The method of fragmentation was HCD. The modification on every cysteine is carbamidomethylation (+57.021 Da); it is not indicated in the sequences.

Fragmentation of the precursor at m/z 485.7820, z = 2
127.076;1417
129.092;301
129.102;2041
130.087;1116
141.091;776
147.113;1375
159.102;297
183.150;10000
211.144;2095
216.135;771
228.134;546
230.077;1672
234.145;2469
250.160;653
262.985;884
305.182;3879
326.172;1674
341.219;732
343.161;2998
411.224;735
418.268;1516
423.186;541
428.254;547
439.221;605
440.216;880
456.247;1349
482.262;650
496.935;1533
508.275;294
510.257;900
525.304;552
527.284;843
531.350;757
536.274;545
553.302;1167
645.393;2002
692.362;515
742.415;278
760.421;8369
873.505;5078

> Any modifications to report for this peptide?
Yes, report deamidation on N3.

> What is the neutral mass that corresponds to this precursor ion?
969.549 Da, the result of (m/z minus 1.00728) times 2.

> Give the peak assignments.
147.113 [y1+] | 234.145 [y2+] | 305.182 [y3+] | 418.268 [y4+] | 531.350 [y5+] | 645.393 [y6+] | 760.421 [y7+] | 873.505 [y8+] | 211.144 [b2+] | 326.172 [b3+] | 440.216 [b4+] | 553.302 [b5+] | 129.102 [y1-H2O+] | 130.087 [y1-NH3+] | 216.135 [y2-H2O+] | 742.415 [y7-H2O+] | 428.254 [y8-H2O++] | 423.186 [b4-NH3+] | 536.274 [b5-NH3+] | 183.150 [a2+] | 525.304 [a5+] | 228.134 [NL internal] | 230.077 [N[Deamidated]N internal] | 341.219 [NLL internal] | 343.161 [LN[Deamidated]N internal] | 456.247 [LN[Deamidated]NL internal]

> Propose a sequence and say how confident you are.
PLN[Deamidated]NLLASK
Probability: 99%
Alternatives: none found

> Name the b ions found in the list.
b2, b3, b4 and b5.

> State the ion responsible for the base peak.
m/z 183.150, ion a2+, the first 2 residues (PL), charge 1+, minus CO.

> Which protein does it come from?
Gamma-aminobutyric acid receptor subunit alpha-3 (GABRA3, P34903), residues 137 to 145 (other genes whose proteins hold it: 1).